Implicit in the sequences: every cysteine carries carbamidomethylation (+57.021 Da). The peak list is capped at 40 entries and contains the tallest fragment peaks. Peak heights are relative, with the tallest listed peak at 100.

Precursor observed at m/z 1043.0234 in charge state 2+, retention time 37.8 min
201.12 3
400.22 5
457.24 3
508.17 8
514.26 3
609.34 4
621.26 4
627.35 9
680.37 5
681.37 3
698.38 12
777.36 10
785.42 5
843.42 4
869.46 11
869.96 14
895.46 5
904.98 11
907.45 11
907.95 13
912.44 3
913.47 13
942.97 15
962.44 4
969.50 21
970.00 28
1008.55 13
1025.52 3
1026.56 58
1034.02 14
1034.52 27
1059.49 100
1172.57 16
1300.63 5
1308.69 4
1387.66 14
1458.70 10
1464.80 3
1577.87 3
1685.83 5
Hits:
1. SLAQGGLASQLPGQRLCAEE (prob. 0.99)
PTMs: only the fixed ones | Molecular formula: C86H145N27O31S | Precursor error: +0.1 ppm | Precursor neutral mass: 2084.032 Da
Labelled peaks:
- 201.12: b2
- 400.22: b4
- 457.24: b5
- 508.17: y4
- 514.26: b6
- 609.34: b7-H2O
- 621.26: y5
- 627.35: b7
- 680.37: b8-H2O
- 698.38: b8
- 777.36: y6
- 785.42: b9
- 843.42: y16++
- 869.46: b17++
- 869.96: b17++ isotope
- 895.46: b10-H2O
- 904.98: b18++
- 907.45: y17++
- 907.95: y17++ isotope
- 913.47: b10
- 942.97: y18++
- 962.44: y8
- 969.50: b19++
- 970.00: b19++ isotope
- 1008.55: b11-H2O
- 1026.56: b11
- 1034.02: precursor-H2O++
- 1034.52: precursor-NH3++
- 1059.49: y9
- 1172.57: y10
- 1300.63: y11
- 1308.69: b14
- 1387.66: y12
- 1458.70: y13
- 1464.80: b15
- 1577.87: b16
- 1685.83: y16

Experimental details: Conditions of this sample: run type: standard. MS/MS fragmentation: HCD. No biological sample was used; the peptides were synthesised.